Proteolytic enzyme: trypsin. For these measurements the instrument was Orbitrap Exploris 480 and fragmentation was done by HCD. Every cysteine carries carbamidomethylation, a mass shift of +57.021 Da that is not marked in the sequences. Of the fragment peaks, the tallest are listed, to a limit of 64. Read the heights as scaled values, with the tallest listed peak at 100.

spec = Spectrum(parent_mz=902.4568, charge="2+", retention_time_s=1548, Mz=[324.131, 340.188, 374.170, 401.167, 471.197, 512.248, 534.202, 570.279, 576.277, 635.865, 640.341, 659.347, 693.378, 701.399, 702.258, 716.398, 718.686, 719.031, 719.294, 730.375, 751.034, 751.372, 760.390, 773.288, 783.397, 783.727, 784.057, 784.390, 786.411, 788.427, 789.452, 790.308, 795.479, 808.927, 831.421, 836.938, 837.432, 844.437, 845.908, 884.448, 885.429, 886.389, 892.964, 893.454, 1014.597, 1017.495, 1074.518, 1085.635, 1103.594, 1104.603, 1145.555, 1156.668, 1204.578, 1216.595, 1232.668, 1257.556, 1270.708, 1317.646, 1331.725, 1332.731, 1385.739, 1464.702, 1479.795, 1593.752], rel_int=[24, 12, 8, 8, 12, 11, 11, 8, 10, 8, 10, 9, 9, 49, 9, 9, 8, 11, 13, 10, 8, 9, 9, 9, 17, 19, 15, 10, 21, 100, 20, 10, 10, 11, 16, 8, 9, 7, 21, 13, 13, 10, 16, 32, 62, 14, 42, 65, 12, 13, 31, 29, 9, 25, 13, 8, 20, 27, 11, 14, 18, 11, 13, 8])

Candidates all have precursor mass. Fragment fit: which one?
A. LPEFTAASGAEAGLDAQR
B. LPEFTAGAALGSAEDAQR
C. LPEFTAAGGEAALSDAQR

Best fit: C
Ion types: b and y; matched: 10 for A, 9 for B and 15 for C.

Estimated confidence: 90%
Annotated peaks: 340.188 = b3, 374.170 = internal-PEF, 576.277 = y5, 659.347 = b6, 730.375 = b7, 760.390 = y7, 831.421 = y8, 844.437 = b9, 845.908 = y17(2+), 893.454 = precursor-18(2+), 1017.495 = y10, 1074.518 = y11, 1145.555 = y12, 1216.595 = y13, 1317.646 = y14, 1464.702 = y15, 1593.752 = y16
Probable co-eluting peptide: MTWDNAALLSPETAKR, charge 2, m/z 902.46; its peaks: 534.202 = b4, 701.399 = y6, 788.427 = y7, 1014.597 = y9, 1085.635 = y10, 1156.668 = y11, 1270.708 = y12, 1385.739 = y13